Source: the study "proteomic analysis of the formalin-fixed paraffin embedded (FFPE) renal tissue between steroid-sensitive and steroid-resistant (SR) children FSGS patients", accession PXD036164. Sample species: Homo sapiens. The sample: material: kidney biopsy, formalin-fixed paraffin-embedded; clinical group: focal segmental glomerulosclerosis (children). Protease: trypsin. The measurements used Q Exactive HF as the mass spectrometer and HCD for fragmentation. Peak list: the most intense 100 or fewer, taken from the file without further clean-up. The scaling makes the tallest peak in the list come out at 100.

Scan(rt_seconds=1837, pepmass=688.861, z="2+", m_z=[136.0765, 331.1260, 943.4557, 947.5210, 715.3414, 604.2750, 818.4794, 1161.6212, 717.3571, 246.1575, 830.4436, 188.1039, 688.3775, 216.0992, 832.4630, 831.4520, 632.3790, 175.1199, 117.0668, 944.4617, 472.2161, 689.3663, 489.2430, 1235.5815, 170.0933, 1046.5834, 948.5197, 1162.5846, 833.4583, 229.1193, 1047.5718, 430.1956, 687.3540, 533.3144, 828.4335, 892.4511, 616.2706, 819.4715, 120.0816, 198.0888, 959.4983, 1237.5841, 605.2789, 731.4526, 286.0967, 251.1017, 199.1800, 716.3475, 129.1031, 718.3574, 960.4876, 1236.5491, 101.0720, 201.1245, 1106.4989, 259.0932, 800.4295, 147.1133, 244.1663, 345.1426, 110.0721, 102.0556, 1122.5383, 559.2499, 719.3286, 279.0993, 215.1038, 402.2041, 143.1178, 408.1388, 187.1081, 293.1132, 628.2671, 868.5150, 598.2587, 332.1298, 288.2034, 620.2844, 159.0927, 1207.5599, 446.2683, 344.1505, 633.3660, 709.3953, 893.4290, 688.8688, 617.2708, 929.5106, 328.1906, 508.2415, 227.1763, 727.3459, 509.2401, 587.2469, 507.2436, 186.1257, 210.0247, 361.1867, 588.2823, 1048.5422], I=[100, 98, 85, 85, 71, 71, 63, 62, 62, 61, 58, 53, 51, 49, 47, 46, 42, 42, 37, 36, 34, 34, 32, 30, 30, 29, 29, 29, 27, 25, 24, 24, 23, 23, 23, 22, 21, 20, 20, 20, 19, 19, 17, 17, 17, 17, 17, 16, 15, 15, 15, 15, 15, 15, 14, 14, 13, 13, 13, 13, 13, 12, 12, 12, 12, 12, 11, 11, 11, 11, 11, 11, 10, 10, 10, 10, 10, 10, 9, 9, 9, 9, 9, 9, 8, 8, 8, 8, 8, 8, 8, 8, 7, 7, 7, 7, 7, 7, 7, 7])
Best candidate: (cam)-SADVESVVSGTLR
Probability correct: 0.70
Neutral mass: 1375.707 Da
Labelled peaks: 102.0556: E immonium, 117.0668: a1, 175.1199: y1, 188.1039: a2, 198.0888: b2-H2O, 216.0992: b2, 288.2034: y2, 331.1260: b3, 332.1298: b3 isotope, 430.1956: b4, 446.2683: y4, 533.3144: y5, 559.2499: b5, 628.2671: b6-H2O, 632.3790: y6, 731.4526: y7, 818.4794: y8, 929.5106: y9-H2O, 947.5210: y9, 948.5197: y9 isotope, 1046.5834: y10, 1161.6212: y11